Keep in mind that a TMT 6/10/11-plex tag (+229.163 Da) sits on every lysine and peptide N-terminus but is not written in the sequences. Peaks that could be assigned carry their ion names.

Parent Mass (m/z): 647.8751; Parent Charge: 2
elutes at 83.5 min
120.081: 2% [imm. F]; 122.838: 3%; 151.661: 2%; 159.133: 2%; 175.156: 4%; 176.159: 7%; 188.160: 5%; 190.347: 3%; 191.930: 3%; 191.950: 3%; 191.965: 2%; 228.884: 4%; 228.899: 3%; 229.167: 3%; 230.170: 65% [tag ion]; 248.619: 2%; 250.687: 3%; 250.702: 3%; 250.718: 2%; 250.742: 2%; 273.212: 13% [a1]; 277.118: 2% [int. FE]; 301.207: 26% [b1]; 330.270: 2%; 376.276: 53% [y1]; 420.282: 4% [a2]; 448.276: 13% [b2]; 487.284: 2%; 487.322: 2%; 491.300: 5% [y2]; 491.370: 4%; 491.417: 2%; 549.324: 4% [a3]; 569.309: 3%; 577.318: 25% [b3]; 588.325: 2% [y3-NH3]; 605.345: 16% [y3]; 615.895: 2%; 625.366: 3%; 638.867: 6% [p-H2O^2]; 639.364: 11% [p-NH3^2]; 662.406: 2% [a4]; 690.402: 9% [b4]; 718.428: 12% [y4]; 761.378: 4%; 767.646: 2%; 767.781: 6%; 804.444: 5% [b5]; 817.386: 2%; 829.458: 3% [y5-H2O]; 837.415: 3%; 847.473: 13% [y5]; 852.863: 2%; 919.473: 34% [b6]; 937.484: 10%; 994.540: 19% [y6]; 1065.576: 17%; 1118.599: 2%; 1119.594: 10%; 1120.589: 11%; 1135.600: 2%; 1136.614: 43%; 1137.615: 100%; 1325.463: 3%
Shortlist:
1. AFELNDK, 0.99
PTMs: only the fixed ones
Formula: C53[13C]8H97N11[15N]2O17
Error: +1.7 ppm
Explained intensity: 54%
Observed mass: 1293.736 Da

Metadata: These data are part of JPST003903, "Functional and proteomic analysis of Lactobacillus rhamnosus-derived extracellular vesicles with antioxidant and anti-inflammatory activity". The sample comes from Lacticaseibacillus rhamnosus. Vesicles lysed in 8 M urea, reduced with DTT, alkylated with iodoacetamide, trypsin digested, C18 desalted, TMT 6-plex labelled and pooled; nano-LC on PepMap C18 50 cm, 180 min gradient, Orbitrap Exploris 480. Sample details: strain: BS-Pro-8 (KCTC 15876BP); material: bacterial vesicles (extracellular vesicles and cell-derived vesicles, pooled); method: TMT 6-plex, nano-LC C18, Orbitrap Exploris 480; tmt channels: extracellular vesicles and cell-derived vesicles. Cleaved with trypsin. Fragmentation mode: HCD.